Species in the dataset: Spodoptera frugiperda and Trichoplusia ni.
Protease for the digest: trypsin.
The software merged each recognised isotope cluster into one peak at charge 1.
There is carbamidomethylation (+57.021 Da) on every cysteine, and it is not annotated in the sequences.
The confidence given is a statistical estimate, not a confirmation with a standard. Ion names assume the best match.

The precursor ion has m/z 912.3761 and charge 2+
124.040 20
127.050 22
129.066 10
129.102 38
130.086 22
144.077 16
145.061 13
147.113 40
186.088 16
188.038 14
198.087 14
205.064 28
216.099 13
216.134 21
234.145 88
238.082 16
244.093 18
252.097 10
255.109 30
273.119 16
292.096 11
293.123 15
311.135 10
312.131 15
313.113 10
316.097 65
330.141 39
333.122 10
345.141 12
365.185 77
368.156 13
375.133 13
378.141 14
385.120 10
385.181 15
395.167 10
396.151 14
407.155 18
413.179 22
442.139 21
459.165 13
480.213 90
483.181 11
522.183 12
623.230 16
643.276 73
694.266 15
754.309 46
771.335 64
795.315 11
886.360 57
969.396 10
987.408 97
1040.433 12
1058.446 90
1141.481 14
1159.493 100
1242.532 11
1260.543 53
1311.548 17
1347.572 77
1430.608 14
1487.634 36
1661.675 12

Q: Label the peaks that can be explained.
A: {"y10": 1159.493, "y8": 987.408, "y9": 1058.446, "y4": 480.213, "y2": 234.145, "y3": 365.185, "y12": 1347.572, "y5": 643.276, "y6": 771.335, "y7": 886.360, "y11": 1260.543, "y6-NH3": 754.309, "y1": 147.113, "b4": 330.141, "y1-H2O": 129.102, "y14-CH4SO": 1487.634, "b3-H2O": 255.109, "int GM(ox)": 205.064, "b2-H2O": 127.050, "b5-CH4SO": 413.179, "y1-NH3": 130.086, "y2-H2O": 216.134, "int DQY": 407.155, "int DQ": 244.093, "int QG": 186.088, "b3": 273.119, "b4-H2O": 312.131, "y10-H2O": 1141.481, "int SQ-H2O": 198.087, "y13-CH4SO": 1430.608, "int SQ": 216.099, "b2": 145.061, "b5-H2O": 459.165, "int TDQ": 345.141, "y15-H2O": 1661.675, "y9-H2O": 1040.433, "int DQYD": 522.183, "y11-H2O": 1242.532, "int GM(ox)S": 292.096, "int QGM(ox)": 333.122, "y8-H2O": 969.396, "b4-NH3": 313.113}

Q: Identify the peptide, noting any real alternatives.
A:
  GSQGM(ox)STTATDQYDMSK [0.99]

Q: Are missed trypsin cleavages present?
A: No, none.